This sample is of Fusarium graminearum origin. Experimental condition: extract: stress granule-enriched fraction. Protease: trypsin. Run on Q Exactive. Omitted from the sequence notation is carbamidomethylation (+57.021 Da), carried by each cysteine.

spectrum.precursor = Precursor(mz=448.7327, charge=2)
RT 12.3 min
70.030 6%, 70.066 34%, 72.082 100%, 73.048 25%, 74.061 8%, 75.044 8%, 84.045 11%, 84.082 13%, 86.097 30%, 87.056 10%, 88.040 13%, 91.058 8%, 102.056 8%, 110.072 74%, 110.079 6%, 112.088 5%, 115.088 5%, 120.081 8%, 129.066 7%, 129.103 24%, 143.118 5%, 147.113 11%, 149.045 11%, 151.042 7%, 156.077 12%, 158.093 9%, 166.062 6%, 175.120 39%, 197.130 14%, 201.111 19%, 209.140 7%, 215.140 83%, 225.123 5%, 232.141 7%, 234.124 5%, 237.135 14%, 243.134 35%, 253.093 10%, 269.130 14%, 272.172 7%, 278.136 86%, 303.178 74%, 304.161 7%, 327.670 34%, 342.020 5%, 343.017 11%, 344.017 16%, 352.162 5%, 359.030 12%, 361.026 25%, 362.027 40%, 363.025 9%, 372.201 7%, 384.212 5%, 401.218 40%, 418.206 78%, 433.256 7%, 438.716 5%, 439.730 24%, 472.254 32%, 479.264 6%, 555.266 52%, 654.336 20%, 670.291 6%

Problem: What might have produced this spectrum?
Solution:
1) EIVHDAGR (confidence 99%)

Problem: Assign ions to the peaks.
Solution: imm. V (72.082); y5++ (278.136); a2 (215.140); y4 (418.206); y3 (303.178); imm. H (110.072); y5 (555.266); y1 (175.120); b2 (243.134); y6++ (327.670); imm. L/I (86.097); precursor-H2O++ (439.730); y6 (654.336); internal-VH (237.135); y5-H2O++ (269.130); imm. D (88.040); imm. E-H2O (84.045); internal-HD (253.093); y1-NH3 (158.093); a1 (102.056); internal-VH-CO (209.140); internal-AG (129.066); y2 (232.141); b4 (479.264); b2-H2O (225.123); y7++ (384.212); internal-VHD (352.162); imm. R-NH3 (112.088)

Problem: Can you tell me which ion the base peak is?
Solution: Peak m/z 72.082 -> imm. V: the immonium ion of valine.

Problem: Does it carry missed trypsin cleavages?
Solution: No missed sites.

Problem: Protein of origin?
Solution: Uncharacterized protein (FUG_LOCUS245058, A0A679NLN3, Gibberella zeae), residues 47 to 54.

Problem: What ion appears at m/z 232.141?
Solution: The peak at m/z 232.141 is assigned to y2, which represents the last 2 residues (GR), charge 1+.